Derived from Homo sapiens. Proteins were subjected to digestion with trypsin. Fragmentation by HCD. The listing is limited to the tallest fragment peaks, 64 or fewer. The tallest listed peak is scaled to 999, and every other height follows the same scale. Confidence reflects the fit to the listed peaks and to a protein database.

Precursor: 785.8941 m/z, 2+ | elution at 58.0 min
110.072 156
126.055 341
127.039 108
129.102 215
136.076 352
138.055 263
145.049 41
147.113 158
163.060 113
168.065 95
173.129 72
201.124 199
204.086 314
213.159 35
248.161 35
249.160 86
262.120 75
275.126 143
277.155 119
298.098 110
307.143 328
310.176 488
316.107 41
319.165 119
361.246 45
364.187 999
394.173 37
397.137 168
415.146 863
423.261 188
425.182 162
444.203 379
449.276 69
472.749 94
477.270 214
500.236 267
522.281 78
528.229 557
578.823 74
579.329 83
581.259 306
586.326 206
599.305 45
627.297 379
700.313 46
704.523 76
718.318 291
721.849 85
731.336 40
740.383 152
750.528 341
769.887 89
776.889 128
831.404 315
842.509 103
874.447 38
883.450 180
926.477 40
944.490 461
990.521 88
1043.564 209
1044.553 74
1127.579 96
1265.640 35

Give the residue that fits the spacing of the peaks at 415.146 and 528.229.
A gap of 113.083 fits leucine or isoleucine (L/I), residue mass 113.084.

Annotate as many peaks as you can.
147.11 -> y1 +K | 307.14 -> y2 +C(cam) | 444.20 -> y3 +H | 581.26 -> y4 +H | 718.32 -> y5 +H | 831.40 -> y6 +L | 944.49 -> y7 +L | 472.75 -> y7++ | 1043.56 -> y8 +V | 522.28 -> y8++ | 578.82 -> y9++ +L | 415.15 -> b4 | 528.23 -> b5 +L | 627.30 -> b6 +V | 740.38 -> b7 +L | 990.52 -> b9 +LH | 1127.58 -> b10 +H | 129.10 -> y1-H2O | 397.14 -> b4-H2O | 500.24 -> a5 | 599.31 -> a6 | 776.89 -> p-H2O++ | 213.16 -> LV internal | 275.13 -> HH internal | 298.10 -> HC(cam) internal | 110.07 -> imm(H) | 579.33 -> y9++ isotope

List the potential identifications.
(pyro)-QTSDLVLLHHHC(cam)K, probability 99%

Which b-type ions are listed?
b4, b5, b6, b7, b9 and b10.